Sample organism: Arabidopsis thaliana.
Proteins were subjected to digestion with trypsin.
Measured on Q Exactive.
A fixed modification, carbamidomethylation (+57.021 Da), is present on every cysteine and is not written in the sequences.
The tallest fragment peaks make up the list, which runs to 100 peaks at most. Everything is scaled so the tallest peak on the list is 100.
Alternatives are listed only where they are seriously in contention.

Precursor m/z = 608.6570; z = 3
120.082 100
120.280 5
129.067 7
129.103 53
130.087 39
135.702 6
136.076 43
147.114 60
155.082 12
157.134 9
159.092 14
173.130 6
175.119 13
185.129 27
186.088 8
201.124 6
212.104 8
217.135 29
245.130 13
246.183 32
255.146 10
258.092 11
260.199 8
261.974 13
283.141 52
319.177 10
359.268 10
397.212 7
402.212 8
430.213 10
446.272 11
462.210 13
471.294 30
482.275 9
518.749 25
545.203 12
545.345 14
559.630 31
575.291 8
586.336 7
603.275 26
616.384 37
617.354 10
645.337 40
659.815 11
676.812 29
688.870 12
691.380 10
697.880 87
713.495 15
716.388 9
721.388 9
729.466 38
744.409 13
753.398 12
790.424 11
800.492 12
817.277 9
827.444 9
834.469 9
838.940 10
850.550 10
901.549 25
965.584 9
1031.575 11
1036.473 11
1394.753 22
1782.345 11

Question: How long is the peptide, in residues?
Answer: Number of residues: 16.

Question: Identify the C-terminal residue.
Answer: The residue is lysine (K).

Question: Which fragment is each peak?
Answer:
120.082 → imm(F)
129.103 → y1-H2O
130.087 → y1-NH3
147.114 → y1
217.135 → a2
245.130 → b2
246.183 → y2
283.141 → int PGQ
359.268 → y3
430.213 → b4
545.203 → int PCTAD
676.812 → b12++
688.870 → y12-H2O++
697.880 → y12++
713.495 → y6
753.398 → y13-NH3++
790.424 → y14++
838.940 → y15++
850.550 → y7
965.584 → y8
1394.753 → y12

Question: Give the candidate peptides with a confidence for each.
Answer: FPGQPCTADHLQILVK (confidence 0.99)

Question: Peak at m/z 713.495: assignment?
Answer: What appears at m/z 713.495 is y6, namely the last 6 residues (LQILVK), charge 1+.

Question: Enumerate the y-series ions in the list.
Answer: y1, y2, y3, y6, y7, y8, y12, y14 and y15.

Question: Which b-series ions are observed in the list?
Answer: b2, b4 and b12.

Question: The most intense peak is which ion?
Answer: The peak at m/z 120.082 belongs to imm(F), i.e. the immonium ion of phenylalanine.